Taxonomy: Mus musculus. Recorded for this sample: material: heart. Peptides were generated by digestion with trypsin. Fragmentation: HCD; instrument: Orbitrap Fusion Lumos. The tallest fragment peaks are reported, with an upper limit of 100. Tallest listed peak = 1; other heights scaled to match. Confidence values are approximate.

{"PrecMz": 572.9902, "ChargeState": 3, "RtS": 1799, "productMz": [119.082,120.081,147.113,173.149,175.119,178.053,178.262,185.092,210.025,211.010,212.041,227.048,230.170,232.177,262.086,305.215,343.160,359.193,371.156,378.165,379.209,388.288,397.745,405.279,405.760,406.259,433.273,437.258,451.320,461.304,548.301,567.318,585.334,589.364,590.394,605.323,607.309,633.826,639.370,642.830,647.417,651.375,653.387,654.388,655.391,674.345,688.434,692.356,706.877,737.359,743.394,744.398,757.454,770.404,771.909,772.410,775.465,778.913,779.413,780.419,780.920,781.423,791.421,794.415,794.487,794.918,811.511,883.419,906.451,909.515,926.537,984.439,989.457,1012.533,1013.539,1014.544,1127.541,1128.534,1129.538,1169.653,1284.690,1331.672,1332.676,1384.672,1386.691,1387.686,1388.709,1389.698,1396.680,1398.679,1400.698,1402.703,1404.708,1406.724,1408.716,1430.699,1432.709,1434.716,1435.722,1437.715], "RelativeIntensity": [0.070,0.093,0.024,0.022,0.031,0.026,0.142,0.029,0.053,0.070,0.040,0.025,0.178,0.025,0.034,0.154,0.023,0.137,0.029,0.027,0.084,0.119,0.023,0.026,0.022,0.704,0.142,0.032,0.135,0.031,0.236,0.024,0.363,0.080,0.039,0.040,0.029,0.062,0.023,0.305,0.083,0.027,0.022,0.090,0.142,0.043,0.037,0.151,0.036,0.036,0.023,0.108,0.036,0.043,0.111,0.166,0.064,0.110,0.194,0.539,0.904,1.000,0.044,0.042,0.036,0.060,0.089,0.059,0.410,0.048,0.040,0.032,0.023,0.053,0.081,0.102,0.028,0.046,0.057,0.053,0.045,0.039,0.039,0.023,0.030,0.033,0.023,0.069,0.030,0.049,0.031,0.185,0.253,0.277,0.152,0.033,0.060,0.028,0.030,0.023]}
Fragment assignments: y1 +K[TMTpro] = 451.32, y4 +FGR = 811.51, y4++ = 406.26, y5 +D = 926.54, y8 +GSV = 1169.65, y8++ = 585.33, y9 +D = 1284.69, b1 +[TMTpro]-Q = 433.27, b2 +D = 548.30, b3 +G = 605.32, b4 +S = 692.36, b5 +V = 791.42, b6 +D = 906.45, b9++ +FGR = 633.83, y2-NH3 = 590.39, y3-NH3 = 647.42, y4-NH3 = 794.49, y4-NH3++ = 397.75, y5-NH3 = 909.52, b4-H2O = 674.35, a1 = 405.28, p-NH3+++ = 567.32, imm. F = 120.08, whole tag = 305.22
Top hit: [TMTpro]-QDGSVDFGRK[TMTpro] (99%)
Modified residues: a TMTpro tag on the N-terminus and a TMTpro tag on K10 | Calculated mass: 1715.9452 Da | Explained intensity: 29% | Protein match: Fibrinogen beta chain (Fgb, Q8K0E8) | Location: 276-285 | Organism: Mus musculus | Precursor neutral mass: 1715.949 Da | Order taken from the database: F7-R9